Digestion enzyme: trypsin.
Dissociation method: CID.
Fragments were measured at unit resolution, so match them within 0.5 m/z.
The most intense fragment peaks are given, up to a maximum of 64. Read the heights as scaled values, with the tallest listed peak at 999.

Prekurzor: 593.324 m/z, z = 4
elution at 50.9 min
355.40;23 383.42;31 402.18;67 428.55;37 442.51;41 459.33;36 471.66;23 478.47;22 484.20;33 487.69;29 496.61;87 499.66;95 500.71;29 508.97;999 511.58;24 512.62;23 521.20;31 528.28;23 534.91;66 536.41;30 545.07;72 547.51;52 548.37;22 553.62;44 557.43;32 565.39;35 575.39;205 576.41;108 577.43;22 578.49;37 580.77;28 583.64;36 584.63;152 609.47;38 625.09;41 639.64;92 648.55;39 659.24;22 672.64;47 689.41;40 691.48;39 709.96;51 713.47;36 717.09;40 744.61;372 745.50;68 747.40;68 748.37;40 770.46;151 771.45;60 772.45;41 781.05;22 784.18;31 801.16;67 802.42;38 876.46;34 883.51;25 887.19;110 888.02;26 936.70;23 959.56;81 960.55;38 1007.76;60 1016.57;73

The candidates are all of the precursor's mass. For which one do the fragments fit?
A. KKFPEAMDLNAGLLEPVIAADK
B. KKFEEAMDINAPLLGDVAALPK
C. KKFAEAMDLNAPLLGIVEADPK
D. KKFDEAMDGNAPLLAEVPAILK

B
Number of matched b and y ions: 5 for A, 20 for B, 9 for C and 6 for D.

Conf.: 99%
Peaks accounted for:
b_13+++: 496.61
b_11++ or y_13++: 639.64
y_7: 713.47
b_13++: 744.61
y_8: 770.46
y_8 iso1: 771.45
y_9: 883.51
b_16++: 887.19